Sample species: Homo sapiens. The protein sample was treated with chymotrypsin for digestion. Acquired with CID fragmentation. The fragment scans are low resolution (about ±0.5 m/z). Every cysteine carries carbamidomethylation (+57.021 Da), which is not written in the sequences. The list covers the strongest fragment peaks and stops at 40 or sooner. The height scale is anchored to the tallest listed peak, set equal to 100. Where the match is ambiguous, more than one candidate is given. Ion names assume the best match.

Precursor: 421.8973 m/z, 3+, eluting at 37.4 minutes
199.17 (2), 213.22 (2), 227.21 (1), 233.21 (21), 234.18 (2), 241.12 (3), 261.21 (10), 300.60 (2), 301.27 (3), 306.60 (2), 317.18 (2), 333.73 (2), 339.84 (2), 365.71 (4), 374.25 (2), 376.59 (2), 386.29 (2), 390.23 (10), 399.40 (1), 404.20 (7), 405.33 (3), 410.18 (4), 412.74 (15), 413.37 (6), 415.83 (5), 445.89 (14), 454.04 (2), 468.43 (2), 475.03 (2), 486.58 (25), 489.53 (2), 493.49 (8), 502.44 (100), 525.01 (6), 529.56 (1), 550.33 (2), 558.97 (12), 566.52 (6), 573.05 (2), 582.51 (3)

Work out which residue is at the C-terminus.
T, that is, threonine.

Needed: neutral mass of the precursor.
Neutral mass = 3 × (m/z − 1.00728) = 1262.670 Da.

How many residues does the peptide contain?
11 amino acid residues.

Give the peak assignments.
a2 = 233.21, b2 = 261.21, b3 = 374.25, b7++ = 386.29, y8++ = 445.89, y9-H2O++ or y4 = 493.49, y9++ = 502.44, y10++ = 558.97

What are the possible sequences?
FILPDKGKMNT (firm)

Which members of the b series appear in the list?
b2, b3 and b7.

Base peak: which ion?
Assignment for m/z 502.44: y9++, i.e. the last 9 residues (LPDKGKMNT), charge 2+.

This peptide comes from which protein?
Corticosteroid-binding globulin (SERPINA6, P08185), residues 265 to 275.